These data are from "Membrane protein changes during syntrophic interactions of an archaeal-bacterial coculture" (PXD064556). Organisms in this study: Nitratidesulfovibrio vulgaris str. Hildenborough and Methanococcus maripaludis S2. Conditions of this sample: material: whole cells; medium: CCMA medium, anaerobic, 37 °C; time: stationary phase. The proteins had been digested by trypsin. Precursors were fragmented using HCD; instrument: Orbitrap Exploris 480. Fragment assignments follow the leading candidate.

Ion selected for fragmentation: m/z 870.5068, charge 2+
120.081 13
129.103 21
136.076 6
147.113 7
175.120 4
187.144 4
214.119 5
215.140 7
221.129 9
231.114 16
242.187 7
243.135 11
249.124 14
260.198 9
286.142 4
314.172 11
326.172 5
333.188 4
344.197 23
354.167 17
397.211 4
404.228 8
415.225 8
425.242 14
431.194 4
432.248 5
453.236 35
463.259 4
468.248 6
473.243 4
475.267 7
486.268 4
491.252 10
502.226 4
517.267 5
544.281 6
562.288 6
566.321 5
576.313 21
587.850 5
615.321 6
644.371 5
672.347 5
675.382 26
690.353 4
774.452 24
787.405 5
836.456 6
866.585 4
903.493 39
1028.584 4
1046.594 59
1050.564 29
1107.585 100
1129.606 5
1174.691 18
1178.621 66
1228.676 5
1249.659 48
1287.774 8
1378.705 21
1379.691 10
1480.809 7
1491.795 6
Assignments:
y1 147.113
y2 260.198
y4 432.248
y8 836.456
y10 1046.594
y11 1174.691
y11 2+ 587.850
y12 1287.774
b3 354.167
b4 453.236
b5 566.321
b14 1480.809
y1-H2O 129.103
y2-H2O 242.187
y4-NH3 415.225
y10-H2O 1028.584
a3 326.172
a4 425.242
internal LGD 286.142
Imm-Y 136.076
Candidate: [Gln->pyro-Glu]-QEIVIKPLGAYLGDLK
Assignment confidence: very high
PTMs: cyclisation to pyroglutamate on the N-terminus
Molecular formula: C82H134N18O23
Theoretical neutral mass: 1738.9869 Da
Matched intensity: 29%
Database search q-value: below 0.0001
Source protein: Chemotaxis protein CheA (cheA-3, Q72AC5)
Location: 1043-1058
Protein's organism: Nitratidesulfovibrio vulgaris
Neutral mass: 1738.999 Da
Residues the ladder does not order: Q1-I3, P7-L8, G9-L12, G13-D14
Probably co-isolated: FTLEAAGFEVVTAATGR (2+, m/z 870.46): y1 175.120, b2 249.124, y3 333.188, y4 404.228, y5 475.267, b4 491.252, b5 562.288, y6 576.313, y7 675.382, b7 690.353, y8 774.452, y9 903.493, y10 1050.564, y11 1107.585, y12 1178.621, y13 1249.659, y14 1378.705, y15 1491.795